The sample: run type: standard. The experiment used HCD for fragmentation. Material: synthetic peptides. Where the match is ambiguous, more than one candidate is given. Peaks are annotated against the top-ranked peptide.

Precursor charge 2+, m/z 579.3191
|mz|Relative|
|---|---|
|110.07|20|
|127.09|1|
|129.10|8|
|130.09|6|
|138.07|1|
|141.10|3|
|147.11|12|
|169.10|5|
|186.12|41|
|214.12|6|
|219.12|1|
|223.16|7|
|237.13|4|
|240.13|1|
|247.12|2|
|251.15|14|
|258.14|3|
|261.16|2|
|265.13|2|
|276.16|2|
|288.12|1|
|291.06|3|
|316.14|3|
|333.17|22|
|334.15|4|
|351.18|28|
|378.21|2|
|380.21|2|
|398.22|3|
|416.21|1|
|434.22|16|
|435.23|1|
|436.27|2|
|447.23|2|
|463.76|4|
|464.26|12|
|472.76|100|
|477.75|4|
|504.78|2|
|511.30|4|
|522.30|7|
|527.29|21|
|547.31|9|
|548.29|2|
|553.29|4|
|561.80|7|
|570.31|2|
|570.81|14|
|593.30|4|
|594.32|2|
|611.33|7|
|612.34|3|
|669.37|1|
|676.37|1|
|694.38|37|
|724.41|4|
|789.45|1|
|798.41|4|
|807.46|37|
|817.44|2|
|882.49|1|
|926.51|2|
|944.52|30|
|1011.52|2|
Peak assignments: 147.11 -> y1+; 276.16 -> y2+; 434.22 -> y4+; 547.31 -> y5+; 694.38 -> y6+; 807.46 -> y7+; 944.52 -> y8+; 472.76 -> y8++; 522.30 -> y9++; 214.12 -> b2+; 351.18 -> b3+; 464.26 -> b4+; 611.33 -> b5+; 724.41 -> b6+; 882.49 -> b8+; 1011.52 -> b9+; 129.10 -> y1-H2O+; 130.09 -> y1-NH3+; 258.14 -> y2-H2O+; 416.21 -> y4-H2O+; 676.37 -> y6-H2O+; 789.45 -> y7-H2O+; 926.51 -> y8-H2O+; 463.76 -> y8-H2O++; 333.17 -> b3-H2O+; 447.23 -> b4-NH3+; 186.12 -> a2+; 436.27 -> a4+; 570.31 -> precursor-H2O++; 570.81 -> precursor-NH3++; 223.16 -> internal HL-CO; 237.13 -> internal VH; 251.15 -> internal HL; 261.16 -> internal LF; 288.12 -> internal TGE; 398.22 -> internal HLF; 511.30 -> internal HLFI; 110.07 -> imm(H)
What it could be:
  NVHLFITGEK, almost certain
Mods: none; Precursor mass error: -0.4 ppm; Bonds covered: 8 of 9